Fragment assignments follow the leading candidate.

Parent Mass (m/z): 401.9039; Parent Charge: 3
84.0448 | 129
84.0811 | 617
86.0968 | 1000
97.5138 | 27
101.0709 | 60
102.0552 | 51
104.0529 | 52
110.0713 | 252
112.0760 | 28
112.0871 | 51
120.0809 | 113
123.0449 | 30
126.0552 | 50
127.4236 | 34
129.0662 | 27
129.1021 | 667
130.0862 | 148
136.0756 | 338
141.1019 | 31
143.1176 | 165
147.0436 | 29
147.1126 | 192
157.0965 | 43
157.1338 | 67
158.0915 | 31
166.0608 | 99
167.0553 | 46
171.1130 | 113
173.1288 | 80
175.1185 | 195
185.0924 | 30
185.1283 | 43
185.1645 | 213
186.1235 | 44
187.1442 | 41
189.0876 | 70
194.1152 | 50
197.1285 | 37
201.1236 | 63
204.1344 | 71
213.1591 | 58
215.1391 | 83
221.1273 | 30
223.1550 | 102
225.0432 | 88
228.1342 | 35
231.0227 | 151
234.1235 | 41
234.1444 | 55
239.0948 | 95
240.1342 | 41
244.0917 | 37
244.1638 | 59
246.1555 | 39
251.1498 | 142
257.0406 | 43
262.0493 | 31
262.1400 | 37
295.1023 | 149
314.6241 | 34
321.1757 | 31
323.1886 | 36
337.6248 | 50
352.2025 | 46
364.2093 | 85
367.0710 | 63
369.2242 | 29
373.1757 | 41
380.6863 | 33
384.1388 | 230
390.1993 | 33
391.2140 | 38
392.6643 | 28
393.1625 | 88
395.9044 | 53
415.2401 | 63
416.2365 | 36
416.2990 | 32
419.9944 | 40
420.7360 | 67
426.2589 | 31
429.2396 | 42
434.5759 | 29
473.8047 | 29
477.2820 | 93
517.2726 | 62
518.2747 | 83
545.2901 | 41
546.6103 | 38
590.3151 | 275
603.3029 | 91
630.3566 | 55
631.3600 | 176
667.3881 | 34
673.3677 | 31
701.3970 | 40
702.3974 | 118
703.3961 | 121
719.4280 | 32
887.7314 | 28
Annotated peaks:
mz,ion
147.1126,y1 +K
234.1444,y2 +S
420.7360,y7^2
477.2820,y8^2 +I
364.2093,y9^3 +H
251.1498,b2 +LH
429.2396,b7^2
129.1021,y1-H2O
130.0862,y1-NH3
223.1550,a2
395.9044,p-H2O^3
84.0448,immonium E-H2O
84.0811,immonium K-NH3
86.0968,immonium L/I
102.0552,immonium E
110.0713,immonium H
112.0871,immonium R-NH3
Best match: LHIHRAEISK (confidence 99%)
Modifications: none
Explained intensity: 40%
Bonds covered: 6 of 9
Protein's organism: Homo sapiens
Measured neutral mass: 1202.690 Da
Order not fixed by the main ion series: H4-E7

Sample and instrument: Species listed for the study: Homo sapiens and Mus musculus. Peptides were generated by digestion with trypsin. Spectra were acquired on Q Exactive.